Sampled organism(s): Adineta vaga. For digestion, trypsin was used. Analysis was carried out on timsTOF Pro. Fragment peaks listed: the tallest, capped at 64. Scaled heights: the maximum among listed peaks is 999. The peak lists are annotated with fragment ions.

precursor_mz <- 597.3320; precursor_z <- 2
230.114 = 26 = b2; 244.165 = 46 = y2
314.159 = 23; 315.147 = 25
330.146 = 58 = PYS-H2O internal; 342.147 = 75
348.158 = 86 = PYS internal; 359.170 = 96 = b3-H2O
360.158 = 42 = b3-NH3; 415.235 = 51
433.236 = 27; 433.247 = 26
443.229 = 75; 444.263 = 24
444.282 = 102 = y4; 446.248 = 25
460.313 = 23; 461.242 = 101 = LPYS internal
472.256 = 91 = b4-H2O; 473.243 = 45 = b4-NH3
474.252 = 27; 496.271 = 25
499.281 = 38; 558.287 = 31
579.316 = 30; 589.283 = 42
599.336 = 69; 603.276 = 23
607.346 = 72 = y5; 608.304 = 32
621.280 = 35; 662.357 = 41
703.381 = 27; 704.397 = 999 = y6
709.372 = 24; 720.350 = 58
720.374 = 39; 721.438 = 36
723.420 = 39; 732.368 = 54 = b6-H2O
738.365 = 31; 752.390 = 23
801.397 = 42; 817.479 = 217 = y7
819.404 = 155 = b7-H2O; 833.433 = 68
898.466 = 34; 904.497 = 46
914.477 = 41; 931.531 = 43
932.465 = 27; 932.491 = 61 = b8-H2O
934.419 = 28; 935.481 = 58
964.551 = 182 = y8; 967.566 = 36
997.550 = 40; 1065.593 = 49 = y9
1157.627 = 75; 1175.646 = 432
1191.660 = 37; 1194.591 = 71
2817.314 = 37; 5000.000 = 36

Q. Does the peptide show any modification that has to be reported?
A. No, nothing to report.

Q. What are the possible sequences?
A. QTFLPYSLPK (99%)

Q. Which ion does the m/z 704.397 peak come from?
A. Ion: y6. m/z: 704.397. Corresponds to the last 6 residues (PYSLPK), charge 1+.